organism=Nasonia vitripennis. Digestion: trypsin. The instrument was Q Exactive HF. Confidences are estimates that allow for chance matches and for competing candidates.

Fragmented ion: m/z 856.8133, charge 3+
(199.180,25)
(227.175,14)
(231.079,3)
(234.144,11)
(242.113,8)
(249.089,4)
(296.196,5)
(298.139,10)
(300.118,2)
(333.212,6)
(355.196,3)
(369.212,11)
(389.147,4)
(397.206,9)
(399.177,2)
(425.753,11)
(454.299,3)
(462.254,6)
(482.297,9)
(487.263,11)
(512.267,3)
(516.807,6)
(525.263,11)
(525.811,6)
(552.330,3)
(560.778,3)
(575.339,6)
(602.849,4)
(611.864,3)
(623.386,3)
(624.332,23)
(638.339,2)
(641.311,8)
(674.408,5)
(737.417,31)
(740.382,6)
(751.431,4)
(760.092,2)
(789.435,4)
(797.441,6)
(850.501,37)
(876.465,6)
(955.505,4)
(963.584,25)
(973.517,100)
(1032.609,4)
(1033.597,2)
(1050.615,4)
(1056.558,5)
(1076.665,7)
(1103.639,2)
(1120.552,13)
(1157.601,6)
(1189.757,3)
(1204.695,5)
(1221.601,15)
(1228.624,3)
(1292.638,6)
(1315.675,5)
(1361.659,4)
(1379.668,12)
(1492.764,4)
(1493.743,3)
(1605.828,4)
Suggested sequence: LLPAEVQVILLSATM[Oxidation]PSDVLEVSK, probability 0.99
PTMs: oxidation on M15; Formula: C115H198N26O37S; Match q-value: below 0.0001; Precursor neutral mass: 2567.418 Da
Interpreted peaks:
  234.144 y2
  333.212 y3
  462.254 y4
  575.339 y5
  674.408 y6
  789.435 y7
  876.465 y8
  973.517 y9
  487.263 y9^2
  1120.552 y10
  560.778 y10^2
  1221.601 y11
  1292.638 y12
  1379.668 y13
  1492.764 y14
  1605.828 y15
  227.175 b2
  751.431 b7
  850.501 b8
  963.584 b9
  1076.665 b10
  1189.757 b11
  955.505 y9-18
  1056.558 y10-64
  1157.601 y11-64
  1315.675 y13-64
  1361.659 y13-18
  199.180 a2
  231.079 TM[Oxidation]-18 internal
  249.089 TM[Oxidation] internal
  298.139 PAE internal
  300.118 PSD internal
  397.206 PAEV internal
  454.299 QVIL internal
  512.267 PSDVL internal
  525.263 PAEVQ internal
  624.332 PAEVQV internal
  641.311 PSDVLE internal